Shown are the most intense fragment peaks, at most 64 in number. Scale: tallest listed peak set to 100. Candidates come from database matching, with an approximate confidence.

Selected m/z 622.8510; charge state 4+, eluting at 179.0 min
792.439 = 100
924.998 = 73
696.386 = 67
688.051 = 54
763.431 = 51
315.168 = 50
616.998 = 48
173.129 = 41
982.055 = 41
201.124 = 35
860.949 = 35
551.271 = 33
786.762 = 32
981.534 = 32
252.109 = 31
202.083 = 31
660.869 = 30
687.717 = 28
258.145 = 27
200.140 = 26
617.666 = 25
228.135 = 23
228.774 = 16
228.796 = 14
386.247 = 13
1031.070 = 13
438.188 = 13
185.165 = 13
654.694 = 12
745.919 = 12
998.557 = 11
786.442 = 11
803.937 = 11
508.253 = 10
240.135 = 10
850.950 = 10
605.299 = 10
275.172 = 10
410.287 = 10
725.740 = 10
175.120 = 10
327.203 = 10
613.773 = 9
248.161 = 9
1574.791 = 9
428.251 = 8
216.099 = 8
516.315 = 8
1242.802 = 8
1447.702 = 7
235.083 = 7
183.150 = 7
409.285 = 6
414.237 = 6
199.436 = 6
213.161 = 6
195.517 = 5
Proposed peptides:
1. ISNIVIKDDVASEVYRAVAAVQK 99%
Mods: none
Formula: C110H186N30O35
Calculated mass: 2487.3697 Da
Explained intensity: 69%
Backbone bonds with an ion: 12 of 22
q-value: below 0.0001
Neutral mass: 2487.375 Da
Peak labels:
173.129,a2
185.165,int. IV-CO
200.140,int. NI-CO
201.124,b2
202.083,int. SN
213.161,int. IV
228.135,int. NI
258.145,y2-NH3
275.172,y2
315.168,b3
327.203,int. NIV
414.237,int. SNIV
428.251,b4
516.315,y5
616.998,y17³⁺
654.694,y18³⁺
660.869,y12²⁺
687.717,y19³⁺
688.051,y19³⁺+i
696.386,y13²⁺
745.919,y14²⁺
763.431,y21³⁺
792.439,y22³⁺
860.949,y16²⁺
924.998,y17²⁺
981.534,y18²⁺
998.557,b9
1031.070,y19²⁺

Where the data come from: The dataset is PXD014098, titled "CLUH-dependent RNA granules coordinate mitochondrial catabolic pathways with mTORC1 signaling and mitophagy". The sample under study is from Mus musculus. Conditions of this sample: material: primary hepatocytes; genotype: liver-specific Cluh knockout. Proteins were cut into peptides with trypsin. Spectra from Q Exactive, fragmentation method HCD.